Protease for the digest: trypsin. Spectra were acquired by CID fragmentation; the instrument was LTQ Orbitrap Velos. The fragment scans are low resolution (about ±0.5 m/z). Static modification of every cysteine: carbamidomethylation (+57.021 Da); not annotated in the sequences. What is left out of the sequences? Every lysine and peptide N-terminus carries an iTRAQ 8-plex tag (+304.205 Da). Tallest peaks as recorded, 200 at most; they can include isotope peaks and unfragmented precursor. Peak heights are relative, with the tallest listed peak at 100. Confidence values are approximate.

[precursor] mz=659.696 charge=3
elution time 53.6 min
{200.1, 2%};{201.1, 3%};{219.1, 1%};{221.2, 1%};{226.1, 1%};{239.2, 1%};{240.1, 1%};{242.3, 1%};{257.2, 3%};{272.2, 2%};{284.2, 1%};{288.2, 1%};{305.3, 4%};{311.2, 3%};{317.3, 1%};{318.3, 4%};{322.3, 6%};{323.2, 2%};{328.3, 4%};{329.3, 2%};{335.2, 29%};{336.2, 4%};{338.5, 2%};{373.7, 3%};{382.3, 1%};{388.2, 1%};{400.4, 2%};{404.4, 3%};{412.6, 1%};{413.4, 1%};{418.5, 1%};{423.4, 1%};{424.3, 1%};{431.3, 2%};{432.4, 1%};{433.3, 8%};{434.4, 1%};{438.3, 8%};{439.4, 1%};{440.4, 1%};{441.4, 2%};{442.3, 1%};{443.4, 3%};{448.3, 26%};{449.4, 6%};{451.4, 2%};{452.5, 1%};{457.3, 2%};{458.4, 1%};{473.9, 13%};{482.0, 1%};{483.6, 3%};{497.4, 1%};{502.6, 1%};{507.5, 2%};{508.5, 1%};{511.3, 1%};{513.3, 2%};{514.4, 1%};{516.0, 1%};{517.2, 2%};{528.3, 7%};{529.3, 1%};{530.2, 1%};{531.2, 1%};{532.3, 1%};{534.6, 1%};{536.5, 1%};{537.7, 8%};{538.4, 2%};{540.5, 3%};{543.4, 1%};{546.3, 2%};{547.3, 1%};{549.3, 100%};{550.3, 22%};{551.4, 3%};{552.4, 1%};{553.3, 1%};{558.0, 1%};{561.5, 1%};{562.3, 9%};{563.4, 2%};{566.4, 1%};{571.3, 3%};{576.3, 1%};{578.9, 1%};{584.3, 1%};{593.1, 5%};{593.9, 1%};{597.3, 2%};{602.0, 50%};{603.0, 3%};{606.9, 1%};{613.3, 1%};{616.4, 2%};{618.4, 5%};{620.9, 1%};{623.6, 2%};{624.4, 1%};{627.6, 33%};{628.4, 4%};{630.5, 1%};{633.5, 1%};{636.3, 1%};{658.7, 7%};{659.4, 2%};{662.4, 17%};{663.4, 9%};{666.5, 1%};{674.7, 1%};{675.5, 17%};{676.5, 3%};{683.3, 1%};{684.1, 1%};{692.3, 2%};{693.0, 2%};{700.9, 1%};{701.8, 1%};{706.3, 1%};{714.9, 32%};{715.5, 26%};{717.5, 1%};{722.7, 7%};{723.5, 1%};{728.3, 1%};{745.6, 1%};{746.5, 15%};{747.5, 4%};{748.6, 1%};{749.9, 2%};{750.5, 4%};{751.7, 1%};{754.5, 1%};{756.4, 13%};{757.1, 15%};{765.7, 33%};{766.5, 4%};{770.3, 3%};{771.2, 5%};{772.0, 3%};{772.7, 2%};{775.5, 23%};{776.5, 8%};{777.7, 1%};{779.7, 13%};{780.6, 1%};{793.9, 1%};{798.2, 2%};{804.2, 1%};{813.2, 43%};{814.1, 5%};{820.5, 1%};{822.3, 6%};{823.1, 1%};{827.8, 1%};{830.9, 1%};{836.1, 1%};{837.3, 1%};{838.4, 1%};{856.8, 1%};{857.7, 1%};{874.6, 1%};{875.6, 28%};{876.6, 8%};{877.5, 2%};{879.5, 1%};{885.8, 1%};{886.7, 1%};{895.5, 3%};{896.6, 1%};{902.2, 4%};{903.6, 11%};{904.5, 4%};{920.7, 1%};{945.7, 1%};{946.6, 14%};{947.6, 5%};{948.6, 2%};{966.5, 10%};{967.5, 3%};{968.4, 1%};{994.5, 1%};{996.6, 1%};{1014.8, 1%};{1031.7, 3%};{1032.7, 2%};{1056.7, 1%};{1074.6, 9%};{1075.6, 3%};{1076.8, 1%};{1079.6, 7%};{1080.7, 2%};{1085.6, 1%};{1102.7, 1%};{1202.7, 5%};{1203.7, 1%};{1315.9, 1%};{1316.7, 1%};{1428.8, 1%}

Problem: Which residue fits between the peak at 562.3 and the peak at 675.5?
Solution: The residue mass of leucine or isoleucine (L/I) is 113.1, which matches the gap of 113.2.

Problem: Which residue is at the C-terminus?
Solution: R, that is, arginine.

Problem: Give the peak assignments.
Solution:
m/z 335.2: y2
m/z 448.3: y3
m/z 549.3: y4
m/z 662.4: y5
m/z 775.5: y6
m/z 903.6: y7
m/z 1031.7: y8
m/z 433.3: b1
m/z 562.3: b2
m/z 675.5: b3
m/z 746.5: b4
m/z 875.6: b5
m/z 438.3: b5++
m/z 946.6: b6
m/z 473.9: b6++
m/z 1074.6: b7
m/z 537.7: b7++
m/z 1202.7: b8
m/z 602.0: b8++
m/z 714.9: b10++
m/z 765.7: b11++
m/z 902.2: b13++
m/z 813.2: b12-H2O++
m/z 434.4: b1 13C
m/z 449.4: y3 13C
m/z 550.3: y4 13C
m/z 563.4: b2 13C
m/z 663.4: y5 13C
m/z 676.5: b3 13C
m/z 747.5: b4 13C
m/z 776.5: y6 13C
m/z 876.6: b5 13C
m/z 904.5: y7 13C
m/z 947.6: b6 13C
m/z 1032.7: y8 13C
m/z 1075.6: b7 13C
m/z 1203.7: b8 13C

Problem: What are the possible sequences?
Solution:
  QEIAEAQQLITICR - very high, 99%

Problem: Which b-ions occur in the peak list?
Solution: b1, b2, b3, b4, b5, b6, b7, b8, b10, b11 and b13.

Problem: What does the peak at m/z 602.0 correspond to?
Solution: m/z: 602.0 | Ion: b8++ | Description: the first 8 residues (QEIAEAQQ), charge 2+